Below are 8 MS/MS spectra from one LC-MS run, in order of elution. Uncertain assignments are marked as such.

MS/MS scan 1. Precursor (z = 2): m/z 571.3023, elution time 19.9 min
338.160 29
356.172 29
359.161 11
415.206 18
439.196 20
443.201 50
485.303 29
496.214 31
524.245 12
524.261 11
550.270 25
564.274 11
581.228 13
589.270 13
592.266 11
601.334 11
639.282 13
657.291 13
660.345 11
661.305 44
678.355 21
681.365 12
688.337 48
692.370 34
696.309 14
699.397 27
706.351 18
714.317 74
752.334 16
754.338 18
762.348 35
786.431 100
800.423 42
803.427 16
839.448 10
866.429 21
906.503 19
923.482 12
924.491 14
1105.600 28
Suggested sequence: AFHSVDGPIAK (99%)
Formula: C52H80N14O15; Precursor error: -2.4 ppm; Matched intensity: 44%; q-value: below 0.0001
Identified fragments:
338.160 29 b3-H2O
356.172 29 b3
359.161 11 unassigned
415.206 18 a4
439.196 20 unassigned
443.201 50 b4
485.303 29 y5
496.214 31 unassigned
524.245 12 unassigned
524.261 11 b5-H2O
550.270 25 unassigned
564.274 11 unassigned
581.228 13 unassigned
589.270 13 unassigned
592.266 11 unassigned
601.334 11 unassigned
639.282 13 b6-H2O
657.291 13 b6
660.345 11 unassigned
661.305 44 unassigned
678.355 21 unassigned
681.365 12 unassigned
688.337 48 unassigned
692.370 34 unassigned
696.309 14 b7-H2O
699.397 27 y7
706.351 18 unassigned
714.317 74 b7
752.334 16 unassigned
754.338 18 unassigned
762.348 35 unassigned
786.431 100 y8
800.423 42 unassigned
803.427 16 unassigned
839.448 10 unassigned
866.429 21 unassigned
906.503 19 unassigned
923.482 12 y9
924.491 14 y9 M+1
1105.600 28 unassigned

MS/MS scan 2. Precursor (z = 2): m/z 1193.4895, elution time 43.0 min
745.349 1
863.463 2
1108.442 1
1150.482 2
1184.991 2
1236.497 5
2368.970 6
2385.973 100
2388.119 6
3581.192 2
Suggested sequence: GIVTENMSGC[Carbamidomethyl]TPC[Carbamidomethyl]NC[Carbamidomethyl]DATGSVR (60%); alternatively something else (40%)
Identified fragments:
745.349 1 b7
863.463 2 unassigned
1108.442 1 y20(2+)
1150.482 2 b11
1184.991 2 precursor-NH3(2+)
1236.497 5 y11
2368.970 6 unassigned
2385.973 100 unassigned
2388.119 6 unassigned
3581.192 2 unassigned

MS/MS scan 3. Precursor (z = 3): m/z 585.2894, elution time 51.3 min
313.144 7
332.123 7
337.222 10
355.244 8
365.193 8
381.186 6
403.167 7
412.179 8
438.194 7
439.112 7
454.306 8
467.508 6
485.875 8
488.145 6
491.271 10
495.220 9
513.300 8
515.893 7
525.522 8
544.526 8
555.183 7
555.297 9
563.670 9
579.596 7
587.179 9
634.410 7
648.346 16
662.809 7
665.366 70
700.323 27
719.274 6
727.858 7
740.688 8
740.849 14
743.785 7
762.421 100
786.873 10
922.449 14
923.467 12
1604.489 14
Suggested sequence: IAAVGTGDFC[Carbamidomethyl]PPGLNHK (90%)
Formula: C77H120N22O23S; Precursor error: -8.8 ppm; Matched intensity: 55%; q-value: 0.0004
Identified fragments:
313.144 7 unassigned
332.123 7 unassigned
337.222 10 b4-H2O
355.244 8 unassigned
365.193 8 int. LNH
381.186 6 y3-NH3
403.167 7 unassigned
412.179 8 unassigned
438.194 7 unassigned
439.112 7 unassigned
454.306 8 unassigned
467.508 6 unassigned
485.875 8 unassigned
488.145 6 unassigned
491.271 10 unassigned
495.220 9 unassigned
513.300 8 b6
515.893 7 unassigned
525.522 8 unassigned
544.526 8 unassigned
555.183 7 unassigned
555.297 9 unassigned
563.670 9 unassigned
579.596 7 unassigned
587.179 9 unassigned
634.410 7 unassigned
648.346 16 y6-NH3
662.809 7 y12-H2O(2+)
665.366 70 y6
700.323 27 y13(2+)
719.274 6 unassigned
727.858 7 unassigned
740.688 8 unassigned
740.849 14 y14-H2O(2+)
743.785 7 unassigned
762.421 100 y7
786.873 10 unassigned
922.449 14 y8
923.467 12 unassigned
1604.489 14 unassigned

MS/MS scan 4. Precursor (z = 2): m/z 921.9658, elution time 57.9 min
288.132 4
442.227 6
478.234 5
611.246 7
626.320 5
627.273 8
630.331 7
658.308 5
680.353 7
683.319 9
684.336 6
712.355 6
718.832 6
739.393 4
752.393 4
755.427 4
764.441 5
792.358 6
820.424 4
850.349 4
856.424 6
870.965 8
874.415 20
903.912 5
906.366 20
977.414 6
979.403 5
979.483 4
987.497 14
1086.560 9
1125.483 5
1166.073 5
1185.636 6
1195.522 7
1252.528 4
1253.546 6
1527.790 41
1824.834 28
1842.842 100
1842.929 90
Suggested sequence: SDLPASSVVITFHNEAR (90%)
Formula: C80H127N23O27; Precursor error: -5.5 ppm; Matched intensity: 40%; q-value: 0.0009
Identified fragments:
288.132 4 unassigned
442.227 6 int. PASSV
478.234 5 unassigned
611.246 7 unassigned
626.320 5 unassigned
627.273 8 unassigned
630.331 7 unassigned
658.308 5 b7
680.353 7 y12(2+)
683.319 9 unassigned
684.336 6 unassigned
712.355 6 unassigned
718.832 6 unassigned
739.393 4 unassigned
752.393 4 unassigned
755.427 4 unassigned
764.441 5 unassigned
792.358 6 unassigned
820.424 4 unassigned
850.349 4 unassigned
856.424 6 unassigned
870.965 8 unassigned
874.415 20 y7
903.912 5 unassigned
906.366 20 unassigned
977.414 6 unassigned
979.403 5 unassigned
979.483 4 unassigned
987.497 14 y8
1086.560 9 y9
1125.483 5 unassigned
1166.073 5 unassigned
1185.636 6 y10
1195.522 7 unassigned
1252.528 4 unassigned
1253.546 6 unassigned
1527.790 41 y14
1824.834 28 unassigned
1842.842 100 unassigned
1842.929 90 precursor

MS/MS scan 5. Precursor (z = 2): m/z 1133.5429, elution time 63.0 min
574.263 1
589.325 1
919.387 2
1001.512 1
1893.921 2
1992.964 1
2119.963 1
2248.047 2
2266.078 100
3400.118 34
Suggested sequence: SWVNSAEYVSAAHFQSNLQK (90%)
Formula: C101H148N28O32; Precursor error: -4.5 ppm; Matched intensity: 75%; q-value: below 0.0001
Identified fragments:
574.263 1 b5
589.325 1 y5
919.387 2 b8-H2O
1001.512 1 y8
1893.921 2 y17
1992.964 1 y18
2119.963 1 b19
2248.047 2 unassigned
2266.078 100 precursor
3400.118 34 unassigned

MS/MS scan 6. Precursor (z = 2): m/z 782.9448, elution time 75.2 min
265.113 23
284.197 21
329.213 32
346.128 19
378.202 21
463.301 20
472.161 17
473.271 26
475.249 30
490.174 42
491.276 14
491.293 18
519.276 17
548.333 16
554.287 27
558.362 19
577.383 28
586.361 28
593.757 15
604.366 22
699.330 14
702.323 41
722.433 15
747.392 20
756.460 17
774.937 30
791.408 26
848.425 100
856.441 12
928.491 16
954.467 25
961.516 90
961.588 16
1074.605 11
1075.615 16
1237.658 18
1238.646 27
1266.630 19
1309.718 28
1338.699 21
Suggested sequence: IITYILGSSEELVK (90%)
Formula: C72H121N15O23; Precursor error: -0.6 ppm; Matched intensity: 41%; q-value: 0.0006
Identified fragments:
265.113 23 unassigned
284.197 21 int. ILG
329.213 32 unassigned
346.128 19 unassigned
378.202 21 int. ITY
463.301 20 unassigned
472.161 17 unassigned
473.271 26 b4-H2O
475.249 30 unassigned
490.174 42 unassigned
491.276 14 unassigned
491.293 18 b4
519.276 17 unassigned
548.333 16 unassigned
554.287 27 unassigned
558.362 19 unassigned
577.383 28 unassigned
586.361 28 b5-H2O
593.757 15 unassigned
604.366 22 b5
699.330 14 unassigned
702.323 41 unassigned
722.433 15 unassigned
747.392 20 unassigned
756.460 17 b7-H2O
774.937 30 unassigned
791.408 26 y7
848.425 100 y8
856.441 12 unassigned
928.491 16 unassigned
954.467 25 unassigned
961.516 90 y9
961.588 16 unassigned
1074.605 11 y10
1075.615 16 unassigned
1237.658 18 y11
1238.646 27 unassigned
1266.630 19 unassigned
1309.718 28 unassigned
1338.699 21 y12

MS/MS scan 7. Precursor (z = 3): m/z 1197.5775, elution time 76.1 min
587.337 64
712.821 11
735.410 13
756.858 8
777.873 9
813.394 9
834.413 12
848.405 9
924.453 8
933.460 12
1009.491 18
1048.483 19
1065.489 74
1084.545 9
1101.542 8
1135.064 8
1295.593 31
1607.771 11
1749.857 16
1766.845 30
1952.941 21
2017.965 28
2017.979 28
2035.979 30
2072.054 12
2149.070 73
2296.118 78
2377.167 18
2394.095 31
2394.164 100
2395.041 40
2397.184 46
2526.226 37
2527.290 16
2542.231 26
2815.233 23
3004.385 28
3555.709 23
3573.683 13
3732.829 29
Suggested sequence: VSHQAVLSVDETGTEAAAVSTIEVMPM[Oxidation]SM[Oxidation]PETIK (90%)
Formula: C151H252N38O56S3; Precursor error: -2.6 ppm; Matched intensity: 50%; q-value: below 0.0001
Identified fragments:
587.337 64 y5
712.821 11 y12(2+)
735.410 13 b7
756.858 8 unassigned
777.873 9 unassigned
813.394 9 unassigned
834.413 12 unassigned
848.405 9 b17(2+)
924.453 8 b19-H2O(2+)
933.460 12 b19(2+)
1009.491 18 unassigned
1048.483 19 unassigned
1065.489 74 y9
1084.545 9 unassigned
1101.542 8 unassigned
1135.064 8 unassigned
1295.593 31 y11
1607.771 11 unassigned
1749.857 16 unassigned
1766.845 30 b18
1952.941 21 b20
2017.965 28 unassigned
2017.979 28 unassigned
2035.979 30 b21-H2O
2072.054 12 unassigned
2149.070 73 b22-H2O
2296.118 78 b23
2377.167 18 b24-H2O
2394.095 31 unassigned
2394.164 100 unassigned
2395.041 40 unassigned
2397.184 46 unassigned
2526.226 37 b25
2527.290 16 unassigned
2542.231 26 unassigned
2815.233 23 unassigned
3004.385 28 b29
3555.709 23 unassigned
3573.683 13 unassigned
3732.829 29 unassigned

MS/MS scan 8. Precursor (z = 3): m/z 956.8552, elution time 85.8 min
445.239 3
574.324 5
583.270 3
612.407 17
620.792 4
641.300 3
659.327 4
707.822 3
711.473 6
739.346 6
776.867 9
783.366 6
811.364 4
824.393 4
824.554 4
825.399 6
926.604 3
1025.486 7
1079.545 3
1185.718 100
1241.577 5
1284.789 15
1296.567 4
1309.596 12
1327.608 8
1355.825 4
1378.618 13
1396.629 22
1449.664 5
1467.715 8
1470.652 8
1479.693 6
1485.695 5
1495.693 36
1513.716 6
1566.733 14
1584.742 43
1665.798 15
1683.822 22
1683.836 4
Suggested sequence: ESHTQEVTLSAGSSVAVPYTIVPLVVGK (90%)
Formula: C128H210N32O42; Precursor error: +5.5 ppm; Matched intensity: 79%; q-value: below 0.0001
Identified fragments:
445.239 3 unassigned
574.324 5 int. PYTIV
583.270 3 b11-H2O(2+)
612.407 17 y6
620.792 4 b12(2+)
641.300 3 unassigned
659.327 4 unassigned
707.822 3 b14(2+)
711.473 6 y7
739.346 6 unassigned
776.867 9 unassigned
783.366 6 a7
811.364 4 b7
824.393 4 unassigned
824.554 4 y8
825.399 6 unassigned
926.604 3 unassigned
1025.486 7 b9
1079.545 3 b21(2+)
1185.718 100 y11
1241.577 5 unassigned
1284.789 15 y12
1296.567 4 unassigned
1309.596 12 b13-H2O
1327.608 8 b13
1355.825 4 y13
1378.618 13 unassigned
1396.629 22 b14-H2O
1449.664 5 unassigned
1467.715 8 unassigned
1470.652 8 unassigned
1479.693 6 unassigned
1485.695 5 unassigned
1495.693 36 b15-H2O
1513.716 6 b15
1566.733 14 b16-H2O
1584.742 43 b16
1665.798 15 b17-H2O
1683.822 22 b17
1683.836 4 unassigned

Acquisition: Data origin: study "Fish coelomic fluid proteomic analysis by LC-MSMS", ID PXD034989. The digesting enzyme was trypsin. The data come from timsTOF Pro.